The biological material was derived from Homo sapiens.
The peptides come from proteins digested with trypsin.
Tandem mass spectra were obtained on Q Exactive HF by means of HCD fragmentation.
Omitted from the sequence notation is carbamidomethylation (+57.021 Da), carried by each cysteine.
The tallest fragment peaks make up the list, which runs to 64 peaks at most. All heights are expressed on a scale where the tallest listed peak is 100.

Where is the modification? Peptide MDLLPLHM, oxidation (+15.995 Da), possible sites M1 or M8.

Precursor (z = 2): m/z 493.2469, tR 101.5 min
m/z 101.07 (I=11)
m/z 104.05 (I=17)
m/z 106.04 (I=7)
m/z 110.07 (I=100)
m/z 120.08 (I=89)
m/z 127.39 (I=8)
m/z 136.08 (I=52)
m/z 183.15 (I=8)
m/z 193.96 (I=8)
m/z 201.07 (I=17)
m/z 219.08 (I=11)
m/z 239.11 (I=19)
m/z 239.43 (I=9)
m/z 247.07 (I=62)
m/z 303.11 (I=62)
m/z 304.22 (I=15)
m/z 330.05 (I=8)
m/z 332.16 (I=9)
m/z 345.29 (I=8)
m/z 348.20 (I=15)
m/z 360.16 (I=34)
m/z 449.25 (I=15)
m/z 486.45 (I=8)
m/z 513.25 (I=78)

The location is M8: MDLLPLHM[Oxidation]. Putting the modification on M8 matches b2 at 247.07, y2 at 303.11 and y4 at 513.25; putting it on M1 does not.

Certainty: 90%
Fragment ions: 104.05 imm. M, 110.07 imm. H, 219.08 a2, 239.11 y2-CH4SO, 247.07 b2, 303.11 y2, 332.16 a3, 348.20 int(PLH), 360.16 b3, 449.25 y4-CH4SO, 513.25 y4